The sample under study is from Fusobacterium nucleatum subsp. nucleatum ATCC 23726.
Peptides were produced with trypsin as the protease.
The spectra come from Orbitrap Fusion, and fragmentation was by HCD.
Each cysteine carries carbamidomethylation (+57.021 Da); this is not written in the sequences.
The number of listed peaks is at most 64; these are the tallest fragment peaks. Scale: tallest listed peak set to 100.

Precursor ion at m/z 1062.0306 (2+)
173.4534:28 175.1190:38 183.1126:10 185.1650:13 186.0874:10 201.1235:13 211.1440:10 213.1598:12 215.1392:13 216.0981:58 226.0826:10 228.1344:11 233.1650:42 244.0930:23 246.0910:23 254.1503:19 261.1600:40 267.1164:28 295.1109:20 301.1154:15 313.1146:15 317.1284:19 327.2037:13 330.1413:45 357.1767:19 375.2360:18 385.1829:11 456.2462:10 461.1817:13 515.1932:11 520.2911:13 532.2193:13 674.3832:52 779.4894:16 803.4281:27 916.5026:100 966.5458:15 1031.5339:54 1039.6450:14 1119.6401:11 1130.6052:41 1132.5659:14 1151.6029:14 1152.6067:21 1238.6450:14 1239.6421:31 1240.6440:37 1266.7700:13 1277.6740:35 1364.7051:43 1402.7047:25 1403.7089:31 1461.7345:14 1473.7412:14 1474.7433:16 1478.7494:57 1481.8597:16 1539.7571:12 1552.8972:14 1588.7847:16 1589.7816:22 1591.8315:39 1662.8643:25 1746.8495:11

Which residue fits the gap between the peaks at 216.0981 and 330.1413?
Subtraction gives 114.0432, which matches the residue mass of asparagine (N) (114.0429).

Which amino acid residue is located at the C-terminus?
That is arginine (R).

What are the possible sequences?
SQNMALNSFVDIEGLELSR
Confidence: 0.99

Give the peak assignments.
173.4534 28 ?
175.1190 38 y1
183.1126 10 internal-LS-H2O
185.1650 13 ?
186.0874 10 ?
201.1235 13 internal-LS
211.1440 10 ?
213.1598 12 ?
215.1392 13 ?
216.0981 58 b2
226.0826 10 ?
228.1344 11 internal-LN
233.1650 42 ?
244.0930 23 ?
246.0910 23 internal-NM
254.1503 19 ?
261.1600 40 ?
267.1164 28 ?
295.1109 20 ?
301.1154 15 ?
313.1146 15 b3-NH3
317.1284 19 internal-NMA
327.2037 13 ?
330.1413 45 b3
357.1767 19 ?
375.2360 18 y3
385.1829 11 ?
456.2462 10 ?
461.1817 13 b4
515.1932 11 b5-NH3
520.2911 13 ?
532.2193 13 b5
674.3832 52 y6
779.4894 16 ?
803.4281 27 y7
916.5026 100 y8
966.5458 15 ?
1031.5339 54 y9
1039.6450 14 ?
1119.6401 11 ?
1130.6052 41 y10
1132.5659 14 ?
1151.6029 14 ?
1152.6067 21 ?
1238.6450 14 ?
1239.6421 31 ?
1240.6440 37 ?
1266.7700 13 ?
1277.6740 35 y11
1364.7051 43 y12
1402.7047 25 ?
1403.7089 31 ?
1461.7345 14 y13-NH3
1473.7412 14 ?
1474.7433 16 ?
1478.7494 57 y13
1481.8597 16 ?
1539.7571 12 ?
1552.8972 14 ?
1588.7847 16 ?
1589.7816 22 ?
1591.8315 39 y14
1662.8643 25 y15
1746.8495 11 ?

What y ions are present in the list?
y1, y3, y6, y7, y8, y9, y10, y11, y12, y13, y14 and y15.

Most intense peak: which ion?
m/z 916.5026 is assigned as y8, that is, the last 8 residues (IEGLELSR), charge 1+.